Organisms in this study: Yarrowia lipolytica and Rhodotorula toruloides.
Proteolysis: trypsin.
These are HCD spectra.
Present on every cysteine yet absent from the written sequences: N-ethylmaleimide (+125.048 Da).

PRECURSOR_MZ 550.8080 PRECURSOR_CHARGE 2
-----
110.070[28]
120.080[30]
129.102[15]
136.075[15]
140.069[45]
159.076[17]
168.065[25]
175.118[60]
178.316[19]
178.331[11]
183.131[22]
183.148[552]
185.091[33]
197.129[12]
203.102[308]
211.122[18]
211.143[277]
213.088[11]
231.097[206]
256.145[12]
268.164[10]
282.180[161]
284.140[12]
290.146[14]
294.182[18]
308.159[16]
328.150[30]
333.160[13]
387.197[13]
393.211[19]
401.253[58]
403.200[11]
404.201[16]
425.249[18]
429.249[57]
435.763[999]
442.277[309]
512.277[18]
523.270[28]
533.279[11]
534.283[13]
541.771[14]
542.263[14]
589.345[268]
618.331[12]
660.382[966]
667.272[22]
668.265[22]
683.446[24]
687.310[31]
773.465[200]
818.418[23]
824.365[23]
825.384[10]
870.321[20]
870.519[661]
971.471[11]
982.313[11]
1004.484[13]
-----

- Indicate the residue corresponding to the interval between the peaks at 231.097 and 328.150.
  The step is 97.053; proline (P) has residue mass 97.053 and matches it.

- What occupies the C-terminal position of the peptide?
  R (arginine).

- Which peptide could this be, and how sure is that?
  TEPIAFPAVR, near certain

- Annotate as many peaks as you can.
  175.12 (y1), 442.28 (y4), 589.35 (y5), 660.38 (y6), 773.47 (y7), 870.52 (y8), 435.76 (y8++), 231.10 (b2), 328.15 (b3), 425.25 (y4-NH3), 213.09 (b2-H2O), 203.10 (a2), 183.15 (int. PI-CO), 211.14 (int. PI), 268.16 (int. PAV), 282.18 (int. PIA), 429.25 (int. PIAF), 120.08 (F immonium)

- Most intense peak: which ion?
  Peak at m/z 435.763, assigned y8++: the last 8 residues (PIAFPAVR), charge 2+.

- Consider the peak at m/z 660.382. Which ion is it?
  m/z 660.382 is labelled y6, which refers to the last 6 residues (AFPAVR), charge 1+.

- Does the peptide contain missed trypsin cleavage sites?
  Missed cleavages: none.

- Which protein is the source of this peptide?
  Signal peptidase subunit 3 (RHTO0S_17e01860g, A0A061BMQ1, Rhodotorula toruloides), residues 166 to 175; it is shared, with other genes numbering 2.